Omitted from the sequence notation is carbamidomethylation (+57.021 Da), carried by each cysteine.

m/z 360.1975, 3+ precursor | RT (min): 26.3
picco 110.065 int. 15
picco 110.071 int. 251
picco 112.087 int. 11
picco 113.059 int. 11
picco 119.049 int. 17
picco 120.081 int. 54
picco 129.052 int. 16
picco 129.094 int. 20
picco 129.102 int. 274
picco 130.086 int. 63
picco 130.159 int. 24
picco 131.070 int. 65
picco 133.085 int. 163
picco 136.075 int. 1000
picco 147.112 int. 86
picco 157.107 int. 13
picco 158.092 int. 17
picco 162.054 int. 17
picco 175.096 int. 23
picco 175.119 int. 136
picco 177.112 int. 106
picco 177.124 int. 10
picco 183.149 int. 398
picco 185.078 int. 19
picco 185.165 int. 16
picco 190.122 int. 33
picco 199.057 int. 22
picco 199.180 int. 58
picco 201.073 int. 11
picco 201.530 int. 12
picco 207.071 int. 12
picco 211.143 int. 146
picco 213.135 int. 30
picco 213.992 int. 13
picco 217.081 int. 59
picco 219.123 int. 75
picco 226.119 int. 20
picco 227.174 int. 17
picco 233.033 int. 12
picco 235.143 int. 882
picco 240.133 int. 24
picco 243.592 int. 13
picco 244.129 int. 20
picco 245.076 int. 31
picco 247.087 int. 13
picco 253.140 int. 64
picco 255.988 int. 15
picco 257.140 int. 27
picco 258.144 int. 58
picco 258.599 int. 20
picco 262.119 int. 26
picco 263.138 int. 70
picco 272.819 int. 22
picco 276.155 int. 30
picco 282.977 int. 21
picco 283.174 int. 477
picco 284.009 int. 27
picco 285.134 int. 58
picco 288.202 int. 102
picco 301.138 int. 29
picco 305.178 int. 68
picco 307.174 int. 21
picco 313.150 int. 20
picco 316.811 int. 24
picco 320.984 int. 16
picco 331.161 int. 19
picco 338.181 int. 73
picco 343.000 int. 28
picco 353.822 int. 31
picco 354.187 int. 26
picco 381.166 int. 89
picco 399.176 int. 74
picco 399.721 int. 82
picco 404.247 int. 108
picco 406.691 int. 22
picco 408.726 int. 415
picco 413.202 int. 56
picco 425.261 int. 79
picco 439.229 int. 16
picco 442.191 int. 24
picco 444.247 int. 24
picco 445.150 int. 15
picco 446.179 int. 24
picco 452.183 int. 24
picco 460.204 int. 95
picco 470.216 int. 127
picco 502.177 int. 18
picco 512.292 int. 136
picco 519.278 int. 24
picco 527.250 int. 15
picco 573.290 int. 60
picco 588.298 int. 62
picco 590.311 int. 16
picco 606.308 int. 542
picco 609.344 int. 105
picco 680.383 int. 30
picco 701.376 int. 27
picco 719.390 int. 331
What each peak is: 147.112 [y1 +K]; 276.155 [y2 +E]; 404.247 [y3 +K]; 519.278 [y4 +D]; 606.308 [y5 +S]; 719.390 [y6 +L]; 408.726 [y7++ +P]; 272.819 [y7+++]; 263.138 [b2 +YV]; 129.102 [y1-H2O]; 130.086 [y1-NH3]; 258.144 [y2-H2O]; 588.298 [y5-H2O]; 701.376 [y6-H2O]; 399.721 [y7-H2O++]; 235.143 [a2]; 183.149 [int PL-CO]; 211.143 [int PL]; 244.129 [int DK]; 313.150 [int SDK-H2O]; 331.161 [int SDK]; 413.202 [int PLSD]; 444.247 [int LSDK]; 460.204 [int SDKE]; 136.075 [imm. Y]
Peptide: YVPLSDKEK, almost certain, 99%
Monoisotopic mass: 1077.5706 Da
Precursor mass error: +0.0 ppm
Share of listed intensity explained: 58%
Source protein: AP-1 complex subunit sigma-2 (AP1S2, P56377)
Residues: 19-27
Measured neutral mass: 1077.571 Da
Order taken from the database: Y1-V2

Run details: organism=Homo sapiens. MS/MS fragmentation: HCD.